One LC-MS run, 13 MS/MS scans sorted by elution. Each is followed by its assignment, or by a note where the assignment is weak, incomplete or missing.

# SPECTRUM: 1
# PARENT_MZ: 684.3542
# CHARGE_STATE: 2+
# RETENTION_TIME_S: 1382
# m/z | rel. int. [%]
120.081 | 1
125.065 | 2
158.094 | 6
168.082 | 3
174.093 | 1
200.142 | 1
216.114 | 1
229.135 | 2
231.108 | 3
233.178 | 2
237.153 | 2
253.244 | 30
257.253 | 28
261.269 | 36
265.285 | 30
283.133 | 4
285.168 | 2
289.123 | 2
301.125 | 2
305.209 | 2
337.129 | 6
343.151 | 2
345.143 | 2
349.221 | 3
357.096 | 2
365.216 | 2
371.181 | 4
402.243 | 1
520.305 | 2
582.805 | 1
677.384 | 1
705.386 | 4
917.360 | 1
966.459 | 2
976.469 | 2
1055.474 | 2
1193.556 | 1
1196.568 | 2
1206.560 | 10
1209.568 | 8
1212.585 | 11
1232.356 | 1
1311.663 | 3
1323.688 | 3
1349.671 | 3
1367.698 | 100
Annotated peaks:
402.243 → y3
976.469 → y8
520.305 → b2
705.386 → b4
966.459 → b6
158.094 → y1-NH3
1367.698 → prec
What it could be:
1. [TMTpro]-SQGQC[Carbamidomethyl]TQVR: 55%

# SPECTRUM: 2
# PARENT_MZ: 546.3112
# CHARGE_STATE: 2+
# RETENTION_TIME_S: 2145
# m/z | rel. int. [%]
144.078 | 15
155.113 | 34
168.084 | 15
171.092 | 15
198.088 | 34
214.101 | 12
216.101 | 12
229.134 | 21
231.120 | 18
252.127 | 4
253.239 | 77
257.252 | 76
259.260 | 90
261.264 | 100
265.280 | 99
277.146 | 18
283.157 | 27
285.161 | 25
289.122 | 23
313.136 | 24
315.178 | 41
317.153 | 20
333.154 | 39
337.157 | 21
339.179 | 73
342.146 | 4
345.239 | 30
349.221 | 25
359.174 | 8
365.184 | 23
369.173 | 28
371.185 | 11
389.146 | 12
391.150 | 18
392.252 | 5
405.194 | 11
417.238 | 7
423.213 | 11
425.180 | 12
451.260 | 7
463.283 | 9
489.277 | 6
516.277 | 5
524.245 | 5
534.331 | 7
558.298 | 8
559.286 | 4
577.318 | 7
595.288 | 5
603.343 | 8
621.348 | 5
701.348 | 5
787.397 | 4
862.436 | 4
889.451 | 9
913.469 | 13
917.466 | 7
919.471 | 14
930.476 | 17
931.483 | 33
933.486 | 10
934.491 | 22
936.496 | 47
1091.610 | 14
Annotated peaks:
489.277 → y4
558.298 → y5
315.178 → y6++
392.252 → b1
463.283 → b2
534.331 → b3
603.343 → b4
359.174 → y3-NH3
1091.610 → prec
What it could be:
1. [TMTpro]-SAAS[Dehydrated]LNSR: 35%

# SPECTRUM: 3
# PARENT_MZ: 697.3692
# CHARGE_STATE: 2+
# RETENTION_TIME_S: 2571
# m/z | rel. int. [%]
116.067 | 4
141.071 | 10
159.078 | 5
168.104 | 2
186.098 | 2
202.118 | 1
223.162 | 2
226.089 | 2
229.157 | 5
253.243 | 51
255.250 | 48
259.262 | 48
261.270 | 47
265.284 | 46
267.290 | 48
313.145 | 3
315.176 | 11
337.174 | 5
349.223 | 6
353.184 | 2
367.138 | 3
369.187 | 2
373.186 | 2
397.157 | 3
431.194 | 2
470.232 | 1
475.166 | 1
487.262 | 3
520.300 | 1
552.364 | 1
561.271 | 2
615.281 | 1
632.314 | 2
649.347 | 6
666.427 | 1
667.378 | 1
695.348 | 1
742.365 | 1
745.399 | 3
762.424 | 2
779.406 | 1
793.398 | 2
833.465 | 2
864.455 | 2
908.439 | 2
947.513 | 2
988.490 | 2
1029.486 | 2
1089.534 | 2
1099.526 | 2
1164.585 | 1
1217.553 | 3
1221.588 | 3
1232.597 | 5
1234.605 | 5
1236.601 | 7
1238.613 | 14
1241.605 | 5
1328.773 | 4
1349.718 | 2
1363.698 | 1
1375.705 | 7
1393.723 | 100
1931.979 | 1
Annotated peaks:
561.271 → y5
632.314 → y6
745.399 → y7
988.490 → y9
520.300 → b2
649.347 → b3
762.424 → b4
833.465 → b5
947.513 → b6
615.281 → y6-NH3
What it could be:
1. [TMTpro]-TNEIANANSR: 80%

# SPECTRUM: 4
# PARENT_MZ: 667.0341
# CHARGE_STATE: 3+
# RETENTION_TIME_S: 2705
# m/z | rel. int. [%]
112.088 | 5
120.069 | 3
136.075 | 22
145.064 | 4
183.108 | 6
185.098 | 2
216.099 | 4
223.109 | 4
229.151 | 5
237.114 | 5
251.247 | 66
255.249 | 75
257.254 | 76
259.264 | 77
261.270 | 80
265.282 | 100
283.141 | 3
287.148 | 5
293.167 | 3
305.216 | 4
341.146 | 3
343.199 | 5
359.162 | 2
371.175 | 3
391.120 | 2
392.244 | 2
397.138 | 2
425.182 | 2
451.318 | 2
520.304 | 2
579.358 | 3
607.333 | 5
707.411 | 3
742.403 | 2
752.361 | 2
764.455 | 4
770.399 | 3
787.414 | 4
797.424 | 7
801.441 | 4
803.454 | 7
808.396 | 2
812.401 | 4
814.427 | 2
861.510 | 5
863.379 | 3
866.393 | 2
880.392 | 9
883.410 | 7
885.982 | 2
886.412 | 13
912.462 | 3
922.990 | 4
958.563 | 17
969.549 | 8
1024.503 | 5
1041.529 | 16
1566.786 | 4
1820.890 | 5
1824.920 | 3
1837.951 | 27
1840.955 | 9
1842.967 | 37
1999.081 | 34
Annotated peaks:
451.318 → y1
764.455 → y4
861.510 → y5
958.563 → y6
392.244 → b1
520.304 → b2
607.333 → b3
770.399 → b4
1041.529 → b6
1024.503 → b6-NH3
742.403 → a4
1999.081 → prec
112.088 → R-NH3 immonium
136.075 → Y immonium
305.216 → whole tag
What it could be:
1. [TMTpro]-SQSYRDPPGQQK[TMTpro]: 90%
Cleavages seen: 8 of 11

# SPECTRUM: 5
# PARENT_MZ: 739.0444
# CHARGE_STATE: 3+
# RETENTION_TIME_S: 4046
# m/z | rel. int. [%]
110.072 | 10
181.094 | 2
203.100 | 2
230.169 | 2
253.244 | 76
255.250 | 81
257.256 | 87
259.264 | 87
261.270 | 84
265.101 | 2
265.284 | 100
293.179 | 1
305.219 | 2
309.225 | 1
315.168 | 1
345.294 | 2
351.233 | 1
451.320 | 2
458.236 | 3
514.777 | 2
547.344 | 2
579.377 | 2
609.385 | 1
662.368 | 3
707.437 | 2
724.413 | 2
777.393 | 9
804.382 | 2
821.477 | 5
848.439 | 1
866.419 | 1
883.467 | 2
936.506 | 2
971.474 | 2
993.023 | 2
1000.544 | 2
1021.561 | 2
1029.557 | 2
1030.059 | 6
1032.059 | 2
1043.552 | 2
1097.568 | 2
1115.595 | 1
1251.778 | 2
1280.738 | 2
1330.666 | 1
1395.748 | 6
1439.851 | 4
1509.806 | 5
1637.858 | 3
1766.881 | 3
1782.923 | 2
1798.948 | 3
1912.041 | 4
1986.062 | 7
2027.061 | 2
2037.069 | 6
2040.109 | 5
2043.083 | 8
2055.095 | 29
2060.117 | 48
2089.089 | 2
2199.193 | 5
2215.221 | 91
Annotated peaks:
451.320 → y1
609.385 → y3
724.413 → y4
971.474 → y6
458.236 → b5++
514.777 → b6++
1330.666 → b9
1097.568 → b7-H2O
110.072 → H immonium
What it could be:
1. [TMTpro]-LAHEC[Carbamidomethyl]LSQSC[Carbamidomethyl]DSAK[TMTpro] isolated at M+1: 90%
Cleavages seen: 7 of 13

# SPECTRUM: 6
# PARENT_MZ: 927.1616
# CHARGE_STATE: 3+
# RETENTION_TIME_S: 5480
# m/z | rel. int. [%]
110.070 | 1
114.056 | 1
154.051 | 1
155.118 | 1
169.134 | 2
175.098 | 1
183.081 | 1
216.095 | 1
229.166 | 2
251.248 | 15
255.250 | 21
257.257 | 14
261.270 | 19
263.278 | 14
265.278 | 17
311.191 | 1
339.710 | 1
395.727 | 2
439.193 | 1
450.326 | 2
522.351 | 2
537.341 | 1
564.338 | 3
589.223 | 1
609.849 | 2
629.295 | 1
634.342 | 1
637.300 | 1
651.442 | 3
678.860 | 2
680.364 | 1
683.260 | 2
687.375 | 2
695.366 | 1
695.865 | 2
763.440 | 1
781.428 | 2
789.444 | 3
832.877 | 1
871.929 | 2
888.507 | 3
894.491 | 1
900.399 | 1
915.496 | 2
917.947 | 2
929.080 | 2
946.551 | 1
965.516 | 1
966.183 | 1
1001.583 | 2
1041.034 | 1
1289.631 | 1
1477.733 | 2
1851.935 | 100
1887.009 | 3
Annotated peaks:
522.351 → y2
894.491 → y5
965.516 → y6
695.366 → y10++
564.338 → b3
789.444 → b5
888.507 → b6
1001.583 → b7
What it could be:
1. [TMTpro]-STAPQVLNTSSPAQQAENEAK[TMTpro]: 90%
Cleavages seen: 8 of 20

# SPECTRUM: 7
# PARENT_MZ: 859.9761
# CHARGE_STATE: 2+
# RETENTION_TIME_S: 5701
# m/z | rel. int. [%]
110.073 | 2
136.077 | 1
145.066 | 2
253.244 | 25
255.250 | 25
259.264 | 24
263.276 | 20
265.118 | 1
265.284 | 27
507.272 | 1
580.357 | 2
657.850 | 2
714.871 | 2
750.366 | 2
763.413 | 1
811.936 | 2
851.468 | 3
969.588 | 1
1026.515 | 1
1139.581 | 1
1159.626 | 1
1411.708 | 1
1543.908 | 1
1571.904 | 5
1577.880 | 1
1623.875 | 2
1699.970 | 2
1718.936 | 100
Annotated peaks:
580.357 → y2
969.588 → y5
507.272 → b2
750.366 → b4
1026.515 → b6
1139.581 → b7
1571.904 → b8
851.468 → prec-NH3++
1718.936 → prec
136.077 → Y immonium
What it could be:
1. [TMTpro]-SDQDYILK[TMTpro]E: 85%
Cleavages seen: 5 of 8

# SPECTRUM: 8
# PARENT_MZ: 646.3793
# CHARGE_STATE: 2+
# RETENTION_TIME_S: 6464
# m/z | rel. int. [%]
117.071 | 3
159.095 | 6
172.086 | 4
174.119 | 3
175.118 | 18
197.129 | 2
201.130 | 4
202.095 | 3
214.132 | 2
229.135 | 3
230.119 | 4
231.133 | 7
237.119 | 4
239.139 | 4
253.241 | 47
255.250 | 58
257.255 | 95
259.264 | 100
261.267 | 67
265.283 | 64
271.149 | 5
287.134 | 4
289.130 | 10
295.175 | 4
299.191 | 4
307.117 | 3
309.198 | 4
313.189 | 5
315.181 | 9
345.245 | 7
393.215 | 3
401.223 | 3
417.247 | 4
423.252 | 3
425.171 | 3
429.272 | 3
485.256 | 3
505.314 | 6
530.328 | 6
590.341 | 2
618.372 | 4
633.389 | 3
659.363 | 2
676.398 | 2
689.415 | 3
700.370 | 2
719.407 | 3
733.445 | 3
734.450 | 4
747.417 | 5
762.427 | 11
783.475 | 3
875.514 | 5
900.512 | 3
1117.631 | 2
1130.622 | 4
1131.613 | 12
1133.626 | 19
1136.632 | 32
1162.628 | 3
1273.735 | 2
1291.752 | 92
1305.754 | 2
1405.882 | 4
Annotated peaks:
175.118 → y1
417.247 → y3
530.328 → y4
659.363 → y5
900.512 → y7
633.389 → b3
762.427 → b4
875.514 → b5
1117.631 → b7
287.134 → y2-NH3
1291.752 → prec
What it could be:
1. [TMTpro]-SLQEILER: 65%

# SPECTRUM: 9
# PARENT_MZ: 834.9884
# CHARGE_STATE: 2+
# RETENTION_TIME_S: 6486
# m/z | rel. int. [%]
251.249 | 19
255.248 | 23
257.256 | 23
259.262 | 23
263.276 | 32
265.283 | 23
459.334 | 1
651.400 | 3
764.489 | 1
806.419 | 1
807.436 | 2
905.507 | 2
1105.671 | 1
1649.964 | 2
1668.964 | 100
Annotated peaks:
651.400 → y3
764.489 → y4
1105.671 → y7
806.419 → b5
905.507 → b6
1668.964 → prec
What it could be:
1. [TMTpro]-SGDLEVLAEK[TMTpro]: 90%
Cleavages seen: 4 of 9

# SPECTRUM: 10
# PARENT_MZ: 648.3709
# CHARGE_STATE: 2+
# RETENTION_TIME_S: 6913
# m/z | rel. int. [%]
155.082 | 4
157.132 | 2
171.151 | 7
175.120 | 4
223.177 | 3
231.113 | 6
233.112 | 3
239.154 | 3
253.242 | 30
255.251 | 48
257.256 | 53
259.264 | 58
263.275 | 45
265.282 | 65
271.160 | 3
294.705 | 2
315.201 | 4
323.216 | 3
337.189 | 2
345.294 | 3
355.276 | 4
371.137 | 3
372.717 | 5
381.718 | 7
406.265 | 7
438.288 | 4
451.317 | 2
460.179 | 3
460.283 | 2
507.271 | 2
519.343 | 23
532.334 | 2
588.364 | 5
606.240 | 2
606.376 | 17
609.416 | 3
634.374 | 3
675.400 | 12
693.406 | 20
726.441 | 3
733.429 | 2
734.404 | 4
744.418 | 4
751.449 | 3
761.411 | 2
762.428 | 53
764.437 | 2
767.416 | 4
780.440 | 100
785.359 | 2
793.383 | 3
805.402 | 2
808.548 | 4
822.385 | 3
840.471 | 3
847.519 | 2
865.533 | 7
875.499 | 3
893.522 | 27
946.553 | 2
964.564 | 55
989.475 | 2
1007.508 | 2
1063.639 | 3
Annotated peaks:
233.112 → y2
406.265 → b1
519.343 → b2
606.376 → b3
693.406 → b4
780.440 → b5
893.522 → b6
964.564 → b7
1063.639 → b8
588.364 → b3-H2O
675.400 → b4-H2O
762.428 → b5-H2O
875.499 → b6-H2O
946.553 → b7-H2O
865.533 → a6
What it could be:
1. [TMTpro]-TISSSLAVVD: 99%
Cleavages seen: 8 of 9

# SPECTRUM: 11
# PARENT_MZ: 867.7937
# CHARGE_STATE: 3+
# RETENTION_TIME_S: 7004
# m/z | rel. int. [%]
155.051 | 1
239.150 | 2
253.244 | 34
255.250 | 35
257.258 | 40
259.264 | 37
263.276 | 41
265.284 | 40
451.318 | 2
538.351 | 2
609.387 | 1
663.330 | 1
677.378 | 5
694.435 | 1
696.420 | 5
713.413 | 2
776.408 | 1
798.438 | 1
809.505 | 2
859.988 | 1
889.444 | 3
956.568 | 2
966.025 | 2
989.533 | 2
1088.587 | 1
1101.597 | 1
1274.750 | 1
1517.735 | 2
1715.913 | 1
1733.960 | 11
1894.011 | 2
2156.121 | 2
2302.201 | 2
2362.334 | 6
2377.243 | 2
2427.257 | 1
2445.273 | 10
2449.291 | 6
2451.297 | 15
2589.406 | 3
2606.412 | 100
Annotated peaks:
451.318 → y1
538.351 → y2
609.387 → y3
696.420 → y4
809.505 → y5
956.568 → y6
663.330 → b3
776.408 → b4
1088.587 → b7
1517.735 → b11
What it could be:
1. [TMTpro]-EDNINVVEGNEQFISASK[TMTpro]: 90%
Cleavages seen: 10 of 17

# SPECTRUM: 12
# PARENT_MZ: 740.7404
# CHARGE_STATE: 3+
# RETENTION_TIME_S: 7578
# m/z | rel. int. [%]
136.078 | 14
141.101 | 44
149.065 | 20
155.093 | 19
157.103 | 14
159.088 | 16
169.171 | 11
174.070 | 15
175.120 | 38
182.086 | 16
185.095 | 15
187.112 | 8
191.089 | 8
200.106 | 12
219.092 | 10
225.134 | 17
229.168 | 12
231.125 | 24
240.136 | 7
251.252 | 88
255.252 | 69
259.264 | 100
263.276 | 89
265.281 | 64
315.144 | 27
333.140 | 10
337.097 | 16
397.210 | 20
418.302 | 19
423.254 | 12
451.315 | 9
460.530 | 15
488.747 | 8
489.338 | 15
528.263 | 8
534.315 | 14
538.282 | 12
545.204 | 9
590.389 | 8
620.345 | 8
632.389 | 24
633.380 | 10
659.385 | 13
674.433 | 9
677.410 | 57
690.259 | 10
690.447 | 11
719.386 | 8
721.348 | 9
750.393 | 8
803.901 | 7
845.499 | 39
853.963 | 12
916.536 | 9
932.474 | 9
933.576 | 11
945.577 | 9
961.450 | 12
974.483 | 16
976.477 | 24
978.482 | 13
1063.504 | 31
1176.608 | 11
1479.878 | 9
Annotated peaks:
175.120 → y1
976.477 → y8
488.747 → y8++
1063.504 → y9
1176.608 → y10
418.302 → b1
489.338 → b2
590.389 → b3
677.410 → b4
845.499 → b6
916.536 → b7
What it could be:
1. [TMTpro]-IATSPAAQLSPTELTEMR: 90%
Cleavages seen: 10 of 17

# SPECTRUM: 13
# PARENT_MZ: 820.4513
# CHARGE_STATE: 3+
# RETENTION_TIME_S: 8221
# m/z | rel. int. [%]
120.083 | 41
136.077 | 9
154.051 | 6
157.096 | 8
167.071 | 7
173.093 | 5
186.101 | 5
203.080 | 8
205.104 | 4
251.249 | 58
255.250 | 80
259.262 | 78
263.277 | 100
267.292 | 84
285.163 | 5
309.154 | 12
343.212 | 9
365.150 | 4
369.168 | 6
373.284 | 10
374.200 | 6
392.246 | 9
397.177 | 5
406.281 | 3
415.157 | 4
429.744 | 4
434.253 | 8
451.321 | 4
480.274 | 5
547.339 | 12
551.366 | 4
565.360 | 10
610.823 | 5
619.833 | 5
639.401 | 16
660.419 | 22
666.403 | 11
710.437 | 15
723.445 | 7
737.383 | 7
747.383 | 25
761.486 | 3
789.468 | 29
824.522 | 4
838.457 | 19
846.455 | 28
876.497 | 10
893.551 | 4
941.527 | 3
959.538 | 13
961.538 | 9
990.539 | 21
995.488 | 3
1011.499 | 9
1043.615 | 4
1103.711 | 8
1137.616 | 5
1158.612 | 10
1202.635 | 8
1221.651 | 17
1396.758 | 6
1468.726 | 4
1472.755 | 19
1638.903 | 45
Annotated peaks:
451.321 → y1
639.401 → y3
710.437 → y4
1043.615 → y7
392.246 → b1
747.383 → b4
846.455 → b5
959.538 → b6
1472.755 → b11
941.527 → b6-H2O
136.077 → Y immonium
What it could be:
1. [TMTpro]-SPEEVLQAEQGYLASTK[TMTpro] isolated at M+1: 99%
Cleavages seen: 9 of 16

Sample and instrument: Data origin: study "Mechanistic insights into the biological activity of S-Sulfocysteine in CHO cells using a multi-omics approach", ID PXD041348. The analysed material came from Cricetulus griseus. The sample: run type: fraction series; strain: CHO-K1 GS; material: cells; extract: tryptic peptides, high pH reversed-phase fraction; fraction: fraction 2. Protease: trypsin. Spectra were acquired on timsTOF Pro.